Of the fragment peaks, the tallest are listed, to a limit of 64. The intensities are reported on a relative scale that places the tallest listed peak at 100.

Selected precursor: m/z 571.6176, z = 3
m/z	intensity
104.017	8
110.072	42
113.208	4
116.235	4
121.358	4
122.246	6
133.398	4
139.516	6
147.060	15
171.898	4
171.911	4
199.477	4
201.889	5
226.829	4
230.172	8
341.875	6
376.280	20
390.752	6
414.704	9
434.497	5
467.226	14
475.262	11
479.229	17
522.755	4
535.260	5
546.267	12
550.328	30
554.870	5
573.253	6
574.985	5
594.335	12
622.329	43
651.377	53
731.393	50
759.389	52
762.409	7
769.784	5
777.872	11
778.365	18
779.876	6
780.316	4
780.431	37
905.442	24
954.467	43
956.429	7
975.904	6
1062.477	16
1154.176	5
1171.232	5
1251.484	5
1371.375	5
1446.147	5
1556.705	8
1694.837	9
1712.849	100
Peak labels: y1+ +K[TMT6plex] 376.280, y2+ +C[Propionamide] 550.328, y3+ +T 651.377, y5+ +C[Propionamide]E 954.467, y6++ +H 546.267, b2+ +[TMT6plex]-AC[Propionamide] 475.262, b3+ +F 622.329, b4+ +H 759.389, b5++ +C[Propionamide] 467.226, b6+ +E 1062.477, y4-H2O+ 762.409, a3+ 594.335, a4+ 731.393, p+ 1712.849, imm(H) 110.072, tag ion 230.172
Sequence: [TMT6plex]-AC[Propionamide]FHC[Propionamide]ETC[Propionamide]K[TMT6plex]
Certainty: 99%
Mods: a TMT 6/10/11-plex tag on the N-terminus, propionamide on C2, propionamide on C5, propionamide on C8 and a TMT 6/10/11-plex tag on K9; Precursor error: +3.5 ppm; Share of listed intensity explained: 63%; Species: Mus musculus; Measured neutral mass: 1711.831 Da

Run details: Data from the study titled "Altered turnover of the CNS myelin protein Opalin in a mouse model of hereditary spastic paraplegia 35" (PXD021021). Sample organism: Mus musculus. Recorded for this sample: material: brain myelin; mixed conditions: wild type and FA2H knockout at 6, 13 and 17 months. Enzyme: trypsin. The experiment used LTQ Orbitrap Velos as its mass spectrometer. Processing: isotope clusters collapsed and converted to charge 1; other peaks left as measured.